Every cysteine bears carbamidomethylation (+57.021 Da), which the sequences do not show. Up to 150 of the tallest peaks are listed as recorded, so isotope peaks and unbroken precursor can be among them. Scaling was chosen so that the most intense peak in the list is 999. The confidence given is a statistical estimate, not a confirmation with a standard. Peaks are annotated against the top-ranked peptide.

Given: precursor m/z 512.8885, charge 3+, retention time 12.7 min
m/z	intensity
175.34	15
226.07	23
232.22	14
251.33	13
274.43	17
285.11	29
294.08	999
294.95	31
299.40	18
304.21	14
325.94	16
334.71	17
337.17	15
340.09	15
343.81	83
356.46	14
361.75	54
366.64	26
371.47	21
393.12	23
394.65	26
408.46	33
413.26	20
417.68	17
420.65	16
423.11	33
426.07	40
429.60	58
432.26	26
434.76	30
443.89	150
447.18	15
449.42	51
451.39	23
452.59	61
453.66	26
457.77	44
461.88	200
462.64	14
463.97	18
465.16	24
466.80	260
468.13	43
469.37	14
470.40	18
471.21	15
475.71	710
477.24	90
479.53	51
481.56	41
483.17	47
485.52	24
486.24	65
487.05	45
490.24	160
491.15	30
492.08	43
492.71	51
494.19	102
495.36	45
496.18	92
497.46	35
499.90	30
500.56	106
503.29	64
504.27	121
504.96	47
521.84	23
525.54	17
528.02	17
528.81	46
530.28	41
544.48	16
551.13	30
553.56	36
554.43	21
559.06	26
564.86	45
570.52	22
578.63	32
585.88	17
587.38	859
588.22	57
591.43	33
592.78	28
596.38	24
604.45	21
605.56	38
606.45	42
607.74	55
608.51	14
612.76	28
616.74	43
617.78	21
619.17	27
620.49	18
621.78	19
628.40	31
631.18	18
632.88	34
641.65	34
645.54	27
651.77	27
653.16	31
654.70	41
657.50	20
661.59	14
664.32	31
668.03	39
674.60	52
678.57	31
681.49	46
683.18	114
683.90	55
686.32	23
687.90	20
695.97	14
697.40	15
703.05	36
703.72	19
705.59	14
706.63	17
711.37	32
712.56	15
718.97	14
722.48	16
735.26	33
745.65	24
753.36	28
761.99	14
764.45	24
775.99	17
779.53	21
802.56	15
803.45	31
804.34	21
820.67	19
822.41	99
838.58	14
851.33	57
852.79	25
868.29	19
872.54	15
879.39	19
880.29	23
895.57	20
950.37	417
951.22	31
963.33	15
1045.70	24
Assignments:
490.24	y(4)
587.38	y(5)
294.08	y(5)^2
686.32	y(6)
343.81	y(6)^2
851.33	b(7)
950.37	b(8)
475.71	b(8)^2
466.80	b(8)-18^2
491.15	y(4)+i
588.22	y(5)+i
951.22	b(8)+i
Putative peptide: SKM[+15.9949]DEDEVPEEGR
Estimated confidence: confident
Elemental formula: C60H97N17O28S; Calculated monoisotopic mass: 1535.6410 Da; Bonds covered: 3 of 12; From protein: Capsid protein (CLNEO_07230, A0A136WGA8); Organism: Anaerotignum neopropionicum; Neutral mass: 1535.644 Da; Order taken from the database: S1-E7, E10-R13

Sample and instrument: Species listed for the study: Acetobacterium wieringae and Anaerotignum neopropionicum DSM 3847. Sample details: strain: Acetobacterium wieringae strain JM + Anaerotignum neopropionicum DSM 3847; material: cell pellet; treatment: carbon monoxide with 20 mM acetate; medium: basal medium with 1 mM formate, 0.1 g/L yeast extract, 20 mM acetate, CO/N2/CO2 (50:30:20) headspace; time: day 15; extract: SDS lysate, in-gel trypsin digest; fraction: gel slice 3. The peptides result from digestion with trypsin. For these measurements the instrument was LTQ Orbitrap and fragmentation was done by CID. MS2 resolution: low (0.5 m/z tolerance).